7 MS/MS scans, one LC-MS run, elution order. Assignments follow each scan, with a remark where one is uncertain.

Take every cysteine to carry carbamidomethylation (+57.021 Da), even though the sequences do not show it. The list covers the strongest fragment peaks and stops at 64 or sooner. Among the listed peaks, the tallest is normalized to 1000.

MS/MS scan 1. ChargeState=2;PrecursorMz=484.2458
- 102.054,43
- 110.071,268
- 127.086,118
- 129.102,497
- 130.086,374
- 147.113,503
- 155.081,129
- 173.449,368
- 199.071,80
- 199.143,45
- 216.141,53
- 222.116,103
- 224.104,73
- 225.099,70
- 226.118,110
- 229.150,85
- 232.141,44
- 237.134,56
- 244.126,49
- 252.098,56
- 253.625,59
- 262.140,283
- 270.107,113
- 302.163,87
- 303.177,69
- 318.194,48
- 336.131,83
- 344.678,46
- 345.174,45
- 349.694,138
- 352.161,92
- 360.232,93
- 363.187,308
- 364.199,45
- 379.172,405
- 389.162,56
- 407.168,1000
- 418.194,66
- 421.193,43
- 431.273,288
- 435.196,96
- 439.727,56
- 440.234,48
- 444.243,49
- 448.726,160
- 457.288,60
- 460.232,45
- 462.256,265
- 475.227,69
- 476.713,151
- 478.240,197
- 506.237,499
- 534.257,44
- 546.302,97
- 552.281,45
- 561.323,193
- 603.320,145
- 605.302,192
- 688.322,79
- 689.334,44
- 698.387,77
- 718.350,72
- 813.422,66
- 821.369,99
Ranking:
#1 [Delta:H(2)C(2)]-AGDHVVTDK, moderate, 70%
#2 something else, very weak, 30%
Explained peaks: imm. H (110.071), a2 (127.086), y1-H2O (129.102), y1-NH3 (130.086), y1 (147.113), b2 (155.081), int(VV) (199.143), int(HV) (237.134), y2-H2O (244.126), b3-H2O (252.098), b5^2+ (253.625), y2 (262.140), b3 (270.107), b7-H2O^2+ (344.678), y3-H2O (345.174), y6^2+ (349.694), int(DHV) (352.161), y3 (363.187), a4 (379.172), b4-H2O (389.162), b4 (407.168), y4-H2O (444.243), y4 (462.256), a5 (478.240), b5 (506.237), y5 (561.323), b6 (605.302), y6 (698.387), y7 (813.422), b8 (821.369)

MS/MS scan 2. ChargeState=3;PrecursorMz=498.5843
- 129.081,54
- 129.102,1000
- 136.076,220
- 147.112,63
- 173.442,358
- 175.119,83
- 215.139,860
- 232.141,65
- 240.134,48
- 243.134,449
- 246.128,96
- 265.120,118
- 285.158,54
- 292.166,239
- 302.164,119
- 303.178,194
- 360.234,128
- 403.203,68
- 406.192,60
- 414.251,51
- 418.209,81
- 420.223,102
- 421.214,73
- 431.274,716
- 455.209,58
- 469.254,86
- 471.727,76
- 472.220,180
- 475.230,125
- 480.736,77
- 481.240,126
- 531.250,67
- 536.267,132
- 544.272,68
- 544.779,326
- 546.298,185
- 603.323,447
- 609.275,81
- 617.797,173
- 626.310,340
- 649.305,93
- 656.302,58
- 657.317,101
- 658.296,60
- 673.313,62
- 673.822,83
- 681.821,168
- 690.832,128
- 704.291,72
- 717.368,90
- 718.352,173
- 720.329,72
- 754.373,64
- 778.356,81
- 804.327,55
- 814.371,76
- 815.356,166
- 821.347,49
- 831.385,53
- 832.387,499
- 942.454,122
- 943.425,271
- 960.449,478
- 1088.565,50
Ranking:
#1 LEYKQNN[Deamidated]GDAGRK, very strong, 98%
Mods: deamidation on N7
Intensity explained: 74%
Explained peaks: y1-H2O (129.102), imm. Y (136.076), y1 (147.112), a2 (215.139), b2 (243.134), int(YK) (292.166), y6^2+ (302.164), y3 (360.234), b3 (406.192), y4-NH3 (414.251), int(YKQ) (420.223), y4 (431.274), y9-H2O^2+ (471.727), y9-NH3^2+ (472.220), y9^2+ (480.736), y10-NH3^2+ (536.267), y10^2+ (544.779), y5 (546.298), y6 (603.323), y11-NH3^2+ (617.797), y11^2+ (626.310), y12-H2O^2+ (681.821), y12^2+ (690.832), y7 (718.352), y8-H2O (814.371), y8-NH3 (815.356), y8 (832.387), y9-H2O (942.454), y9-NH3 (943.425), y9 (960.449), y10 (1088.565)

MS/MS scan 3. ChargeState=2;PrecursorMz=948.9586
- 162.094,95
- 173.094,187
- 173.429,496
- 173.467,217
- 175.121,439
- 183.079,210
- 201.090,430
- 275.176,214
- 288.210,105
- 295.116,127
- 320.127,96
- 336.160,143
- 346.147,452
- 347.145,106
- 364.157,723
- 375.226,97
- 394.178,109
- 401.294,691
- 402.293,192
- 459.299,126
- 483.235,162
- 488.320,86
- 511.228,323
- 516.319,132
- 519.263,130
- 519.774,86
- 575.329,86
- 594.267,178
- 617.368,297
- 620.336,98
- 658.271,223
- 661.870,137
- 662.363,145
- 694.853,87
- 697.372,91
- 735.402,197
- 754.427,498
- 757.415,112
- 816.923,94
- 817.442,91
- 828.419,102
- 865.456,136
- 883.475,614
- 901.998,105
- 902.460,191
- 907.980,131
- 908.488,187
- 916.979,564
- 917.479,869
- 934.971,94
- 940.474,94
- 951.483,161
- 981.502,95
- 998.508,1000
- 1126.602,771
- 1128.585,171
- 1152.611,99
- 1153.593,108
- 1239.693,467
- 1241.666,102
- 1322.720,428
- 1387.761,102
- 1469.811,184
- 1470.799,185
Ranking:
#1 [Delta:H(2)C(2)]-SSYFM[Oxidation]LKDEHTDLLR, strong, 90%
Mods: an acetaldehyde adduct on the N-terminus and oxidation on M5
Intensity explained: 66%
Explained peaks: a2 (173.094), y1 (175.121), b2-H2O (183.079), b2 (201.090), y2 (288.210), int(FM[Oxidation]) (295.116), a3 (336.160), b3-H2O (346.147), b3 (364.157), y3 (401.294), b4 (511.228), y4 (516.319), b5-CH4SO (594.267), y5 (617.368), y10^2+ (620.336), b5 (658.271), y6 (754.427), y7-H2O (865.456), y7 (883.475), prec-CH4SO^2+ (916.979), prec-CH4SO^2+ 13C (917.479), prec-NH3^2+ (940.474), y8 (998.508), y9 (1126.602), y10 (1239.693), y11-CH4SO (1322.720)

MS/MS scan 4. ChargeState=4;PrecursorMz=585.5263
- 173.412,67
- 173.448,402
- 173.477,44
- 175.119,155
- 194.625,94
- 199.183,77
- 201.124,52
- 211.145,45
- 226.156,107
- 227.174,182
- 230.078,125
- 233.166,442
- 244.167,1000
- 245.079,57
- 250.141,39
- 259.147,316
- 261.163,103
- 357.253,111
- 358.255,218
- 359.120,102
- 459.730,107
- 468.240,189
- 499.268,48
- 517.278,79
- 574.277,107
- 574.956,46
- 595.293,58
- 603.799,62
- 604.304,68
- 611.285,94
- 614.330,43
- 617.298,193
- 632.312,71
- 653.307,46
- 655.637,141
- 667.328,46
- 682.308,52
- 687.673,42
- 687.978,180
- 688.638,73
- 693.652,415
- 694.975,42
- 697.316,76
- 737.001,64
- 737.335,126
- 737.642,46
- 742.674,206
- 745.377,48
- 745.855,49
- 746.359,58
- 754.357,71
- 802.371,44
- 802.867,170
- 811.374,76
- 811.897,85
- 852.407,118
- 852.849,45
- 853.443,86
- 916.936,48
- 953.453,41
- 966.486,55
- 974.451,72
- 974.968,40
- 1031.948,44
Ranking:
#1 LFNDEVNWDRDW[Trp->Kynurenin]LDEGRR, strong, 85%
#2 something else, very weak, 15%
Mods: oxidation to kynurenine on W12
Intensity explained: 51%
Explained peaks: y1 (175.119), y3^2+ (194.625), int(ND) (230.078), a2 (233.166), int(DE) (245.079), y4-H2O^2+ (250.141), y4^2+ (259.147), b2 (261.163), int(NDE) (359.120), y7-NH3^2+ (459.730), y7^2+ (468.240), y4-H2O (499.268), y4 (517.278), y13^3+ (574.277), y9-NH3^2+ (595.293), y9^2+ (603.799), y9^2+ 13C (604.304), y14^3+ (617.298), y5 (632.312), y15^3+ (655.637), y16^3+ (693.652), y17^3+ (742.674), y11-NH3^2+ (745.855), y11-NH3^2+ 13C (746.359), y11^2+ (754.357), y12-H2O^2+ (802.371), y12-NH3^2+ (802.867), y12^2+ (811.374), y13-NH3^2+ (852.407), y14-NH3^2+ (916.936), y15-NH3^2+ (974.451)

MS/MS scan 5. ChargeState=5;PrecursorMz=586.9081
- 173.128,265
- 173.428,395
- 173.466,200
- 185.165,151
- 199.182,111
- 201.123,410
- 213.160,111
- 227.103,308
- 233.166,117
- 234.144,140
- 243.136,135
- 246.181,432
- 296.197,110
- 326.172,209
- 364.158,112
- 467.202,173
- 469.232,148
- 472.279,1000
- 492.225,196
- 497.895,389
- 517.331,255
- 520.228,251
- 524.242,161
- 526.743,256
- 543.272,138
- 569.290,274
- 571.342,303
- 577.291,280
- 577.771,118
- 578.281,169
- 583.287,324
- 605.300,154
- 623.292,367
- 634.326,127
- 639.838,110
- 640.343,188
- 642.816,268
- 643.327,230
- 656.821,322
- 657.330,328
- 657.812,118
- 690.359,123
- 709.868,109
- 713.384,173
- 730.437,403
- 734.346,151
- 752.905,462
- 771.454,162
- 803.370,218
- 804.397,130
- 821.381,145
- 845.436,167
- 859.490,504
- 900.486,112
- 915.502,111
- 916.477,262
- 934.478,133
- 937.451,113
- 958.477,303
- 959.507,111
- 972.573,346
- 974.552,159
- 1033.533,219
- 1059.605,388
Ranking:
#1 SGGHQGVKADDLFIPEHQLESIVPEVK at M+1, weak, 45%
#2 SGGHQGVKADDLFLPEHQLESIVPEVK at M+1, weak, 45%
The sequence fits with Ile and with Leu.
Explained peaks for the first candidate: y2 (246.181), int(VPE) (326.172), b5 (467.202), b10^2+ (469.232), y4 (472.279), int(PEHQ) (492.225), b11^2+ (526.743), y5 (571.342), b12^2+ (583.287), b7 (623.292), b13^2+ (656.821), int(PEHQLE) (734.346), y13^2+ (752.905), y7 (771.454), b10 (937.451)

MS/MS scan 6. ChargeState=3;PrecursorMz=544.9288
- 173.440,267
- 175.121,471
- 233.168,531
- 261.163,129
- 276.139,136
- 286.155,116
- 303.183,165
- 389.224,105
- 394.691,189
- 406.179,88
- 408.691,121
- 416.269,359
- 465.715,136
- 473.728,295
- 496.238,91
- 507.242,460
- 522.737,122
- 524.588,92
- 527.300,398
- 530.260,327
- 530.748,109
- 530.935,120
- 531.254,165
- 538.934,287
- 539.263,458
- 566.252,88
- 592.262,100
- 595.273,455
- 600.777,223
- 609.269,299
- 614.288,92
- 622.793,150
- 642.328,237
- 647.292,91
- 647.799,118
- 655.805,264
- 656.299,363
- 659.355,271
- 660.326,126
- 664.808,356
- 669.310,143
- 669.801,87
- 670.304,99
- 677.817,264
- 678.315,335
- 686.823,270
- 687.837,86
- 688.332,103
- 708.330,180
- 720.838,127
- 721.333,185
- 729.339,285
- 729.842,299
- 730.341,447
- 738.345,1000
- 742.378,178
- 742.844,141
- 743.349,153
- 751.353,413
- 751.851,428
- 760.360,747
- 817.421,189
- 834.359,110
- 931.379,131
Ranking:
#1 IFQIFEGTNEIQR with a calcium ion in place of two protons (+37.947 Da); the site is not settled, strong, 90%
Explained peaks: y1 (175.121), a2 (233.168), b2 (261.163), y2-NH3 (286.155), y2 (303.183), b3 (389.224), y3 (416.269), y12^3+ (507.242), y4-H2O (527.300), prec-H2O^3+ (538.934), prec-NH3^3+ (539.263), y9^2+ (566.252), y10-NH3^2+ (614.288), y10^2+ (622.793), y5-NH3 (642.328), y5 (659.355), y11-H2O^2+ (677.817), y11-NH3^2+ (678.315), y11^2+ (686.823), y12-H2O^2+ (751.353), y12-NH3^2+ (751.851), y12^2+ (760.360), y7 (817.421)

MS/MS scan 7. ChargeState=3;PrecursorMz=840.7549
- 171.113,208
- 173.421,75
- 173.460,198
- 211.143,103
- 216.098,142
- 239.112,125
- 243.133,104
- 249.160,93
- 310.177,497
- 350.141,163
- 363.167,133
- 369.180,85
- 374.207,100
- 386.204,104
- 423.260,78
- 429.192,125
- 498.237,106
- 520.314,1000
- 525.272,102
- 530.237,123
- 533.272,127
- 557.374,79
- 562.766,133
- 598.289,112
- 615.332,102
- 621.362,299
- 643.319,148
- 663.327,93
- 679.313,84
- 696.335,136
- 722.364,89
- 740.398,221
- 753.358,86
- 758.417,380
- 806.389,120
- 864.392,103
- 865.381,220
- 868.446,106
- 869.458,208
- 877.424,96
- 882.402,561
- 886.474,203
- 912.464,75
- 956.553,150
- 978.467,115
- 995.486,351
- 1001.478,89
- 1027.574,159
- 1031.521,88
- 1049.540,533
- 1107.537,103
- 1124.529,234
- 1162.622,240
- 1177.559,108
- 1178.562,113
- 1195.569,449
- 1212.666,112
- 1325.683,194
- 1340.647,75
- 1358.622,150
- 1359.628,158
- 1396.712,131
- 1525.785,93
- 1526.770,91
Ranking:
#1 [Acetyl]-KSQFYGEIEAYLYQHTPLYK, strong, 90%
Mods: acetylation on the N-terminus
Intensity explained: 79%
Explained peaks: b1 (171.113), int(PL) (211.143), int(SQ) (216.098), int(HT) (239.112), int(EI) (243.133), y2 (310.177), int(SQF) (363.167), b3-NH3 (369.180), int(PLY) (374.207), b3 (386.204), y3 (423.260), b8^2+ (498.237), y4 (520.314), y8^2+ (525.272), int(YQHT) (530.237), b4 (533.272), b9^2+ (562.766), b10^2+ (598.289), y5 (621.362), b5-NH3 (679.313), b5 (696.335), y6-H2O (740.398), b6 (753.358), y6 (758.417), b7-H2O (864.392), b7-NH3 (865.381), y7-NH3 (869.458), b7 (882.402), y7 (886.474), b8-NH3 (978.467), b8 (995.486), y8-H2O (1031.521), y8 (1049.540), b9 (1124.529), y9 (1162.622), b10-H2O (1177.559), b19-H2O^2+ (1178.562), b10 (1195.569), y10 (1325.683), b11 (1358.622), b11 13C (1359.628), y11 (1396.712), y12 (1525.785)

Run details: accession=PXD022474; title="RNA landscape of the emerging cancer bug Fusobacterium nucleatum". The sample originates from Fusobacterium nucleatum subsp. nucleatum ATCC 23726. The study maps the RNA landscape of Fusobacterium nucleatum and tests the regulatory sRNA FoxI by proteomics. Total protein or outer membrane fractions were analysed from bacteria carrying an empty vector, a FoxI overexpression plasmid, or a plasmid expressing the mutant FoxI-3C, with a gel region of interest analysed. Recorded for this sample: strain: ATCC 23726. Enzymatic digestion was performed using trypsin. Acquisition details: instrument Orbitrap Fusion, fragmentation HCD.